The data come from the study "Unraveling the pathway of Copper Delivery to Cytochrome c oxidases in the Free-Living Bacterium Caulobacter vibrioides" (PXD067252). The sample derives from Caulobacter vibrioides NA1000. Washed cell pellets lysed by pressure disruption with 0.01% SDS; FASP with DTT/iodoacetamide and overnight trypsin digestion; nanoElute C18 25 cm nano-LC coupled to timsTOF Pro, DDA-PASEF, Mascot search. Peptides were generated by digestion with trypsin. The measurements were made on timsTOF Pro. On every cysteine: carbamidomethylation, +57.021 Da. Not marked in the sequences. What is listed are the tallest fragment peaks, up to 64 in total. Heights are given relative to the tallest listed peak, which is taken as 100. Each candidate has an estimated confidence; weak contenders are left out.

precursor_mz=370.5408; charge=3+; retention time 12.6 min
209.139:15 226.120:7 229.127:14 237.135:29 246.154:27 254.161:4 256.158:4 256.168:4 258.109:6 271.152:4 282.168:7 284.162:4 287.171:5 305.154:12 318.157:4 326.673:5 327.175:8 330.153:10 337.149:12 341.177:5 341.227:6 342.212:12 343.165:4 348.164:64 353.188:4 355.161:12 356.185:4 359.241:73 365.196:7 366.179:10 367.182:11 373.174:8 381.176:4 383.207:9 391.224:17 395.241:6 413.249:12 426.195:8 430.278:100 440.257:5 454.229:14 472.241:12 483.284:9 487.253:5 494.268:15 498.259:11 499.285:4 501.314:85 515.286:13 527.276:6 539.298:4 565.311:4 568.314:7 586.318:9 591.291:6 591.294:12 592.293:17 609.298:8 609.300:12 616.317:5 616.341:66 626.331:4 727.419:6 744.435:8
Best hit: HVEKDAALAR 99%
Formula: C47H80N16O15 | Calculated monoisotopic mass: 1108.5989 Da | Species: Caulobacter vibrioides | Precursor neutral mass: 1108.601 Da
Peaks accounted for:
| m/z | ion |
|---|---|
| 209.139 | a2 |
| 229.127 | y2-NH3 |
| 237.135 | b2 |
| 246.154 | y2 |
| 256.168 | int(AAL) |
| 258.109 | int(DAA) |
| 305.154 | b5(2+) |
| 341.227 | y3-H2O |
| 342.212 | y3-NH3 |
| 348.164 | b3-H2O |
| 355.161 | int(EKD-H2O) |
| 359.241 | y3 |
| 366.179 | b3 |
| 367.182 | b7-H2O(2+) |
| 373.174 | int(EKD) |
| 413.249 | y4-NH3 |
| 430.278 | y4 |
| 472.241 | int(VEKD) |
| 494.268 | b4 |
| 501.314 | y5 |
| 591.291 | b5-H2O |
| 609.298 | b5 |
| 616.341 | y6 |
| 727.419 | y7-NH3 |
| 744.435 | y7 |